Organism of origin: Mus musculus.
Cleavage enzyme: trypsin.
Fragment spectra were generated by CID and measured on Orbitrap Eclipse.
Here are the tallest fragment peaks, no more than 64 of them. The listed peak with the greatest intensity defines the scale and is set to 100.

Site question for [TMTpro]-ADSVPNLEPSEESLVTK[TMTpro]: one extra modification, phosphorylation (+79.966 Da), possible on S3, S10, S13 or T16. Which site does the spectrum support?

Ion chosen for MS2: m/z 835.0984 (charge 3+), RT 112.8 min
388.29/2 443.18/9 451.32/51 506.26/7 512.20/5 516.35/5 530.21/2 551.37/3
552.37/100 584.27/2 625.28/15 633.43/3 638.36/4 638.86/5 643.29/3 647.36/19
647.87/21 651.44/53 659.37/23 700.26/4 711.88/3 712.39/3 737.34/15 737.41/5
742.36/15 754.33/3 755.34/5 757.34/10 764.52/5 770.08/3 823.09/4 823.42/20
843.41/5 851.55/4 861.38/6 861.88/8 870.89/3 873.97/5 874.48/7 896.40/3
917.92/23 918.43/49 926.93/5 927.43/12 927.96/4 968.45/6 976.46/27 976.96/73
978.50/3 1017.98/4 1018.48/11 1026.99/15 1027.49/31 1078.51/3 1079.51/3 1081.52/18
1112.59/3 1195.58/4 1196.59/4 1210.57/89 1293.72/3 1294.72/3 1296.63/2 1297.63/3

The modified site is S3, giving [TMTpro]-ADS[Phospho]VPNLEPSEESLVTK[TMTpro]. Judged by y(9)²⁺ at 647.36, b(7) at 1081.52 and b(8) at 1210.57, the fit is to S3 and not to S10. The site that agrees with y(9)²⁺ at 647.36, b(7) at 1081.52 and b(8) at 1210.57 is S3 and not S13. Ion evidence (y(2) at 552.37, y(3) at 651.44 and b(8) at 1210.57) fits S3, not T16.

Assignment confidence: 0.99
Marked peaks:
int(EPSE)	443.18
y(1)	451.32
int(PSEES)	530.21
y(2)	552.37
y(3)-H2O	633.43
y(9)-H2O²⁺	638.36
y(9)-H2O²⁺ isotope	638.86
int(PSEESL)	643.29
y(9)²⁺	647.36
y(9)²⁺ isotope	647.87
y(3)	651.44
b(4)-H3PO4	659.37
y(10)²⁺	711.88
y(10)²⁺ isotope	712.39
b(4)	757.34
y(4)	764.52
y(5)	851.55
y(13)²⁺	873.97
y(13)²⁺ isotope	874.48
b(6)	968.45
b(7)	1081.52
b(8)-H3PO4	1112.59
b(8)	1210.57
y(9)	1293.72
y(9) isotope	1294.72